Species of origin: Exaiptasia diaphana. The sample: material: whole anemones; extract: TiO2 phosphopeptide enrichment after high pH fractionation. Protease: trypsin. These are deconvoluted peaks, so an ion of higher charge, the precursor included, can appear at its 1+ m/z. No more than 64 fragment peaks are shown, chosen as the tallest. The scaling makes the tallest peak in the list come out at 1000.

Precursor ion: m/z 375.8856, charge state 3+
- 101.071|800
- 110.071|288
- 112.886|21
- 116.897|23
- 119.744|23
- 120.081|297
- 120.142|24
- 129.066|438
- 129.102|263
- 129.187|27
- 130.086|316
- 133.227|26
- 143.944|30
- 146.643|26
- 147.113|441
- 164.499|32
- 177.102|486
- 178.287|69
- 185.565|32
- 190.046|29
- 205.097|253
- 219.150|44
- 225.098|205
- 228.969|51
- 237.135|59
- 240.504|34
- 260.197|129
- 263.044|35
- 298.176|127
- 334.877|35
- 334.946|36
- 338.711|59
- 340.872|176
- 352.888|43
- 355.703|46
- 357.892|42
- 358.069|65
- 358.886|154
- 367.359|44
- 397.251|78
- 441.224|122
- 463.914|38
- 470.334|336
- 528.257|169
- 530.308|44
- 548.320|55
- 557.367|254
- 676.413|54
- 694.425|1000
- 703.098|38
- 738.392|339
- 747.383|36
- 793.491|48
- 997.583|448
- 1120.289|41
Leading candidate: GAGFVHSPLIK, probability 99%
Modified residues: none | Chemical formula: C53H84N14O13 | Calculated monoisotopic mass: 1124.6342 Da | Error: +0.7 ppm | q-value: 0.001 | Protein match: Sulfatase N-terminal domain-containing protein (A0A913XM54) | Residues: 304-314 | Taxon: Exaiptasia diaphana | Observed mass: 1124.635 Da | Order not fixed by the main ion series: G1-A2, G3-F4, P8-L9
Assigned peaks:
101.07 a2
110.07 Imm-H
120.08 Imm-F
129.07 b2
129.10 y1-H2O
130.09 y1-NH3
147.11 y1
177.10 int. GF-CO
205.10 int. GF
225.10 int. HS
237.14 int. VH
260.20 y2
298.18 int. SPL
338.71 y6-H2O++
397.25 y7++
441.22 int. GFVH
470.33 y4
557.37 y5
676.41 y6-H2O
694.43 y6
793.49 y7
997.58 y9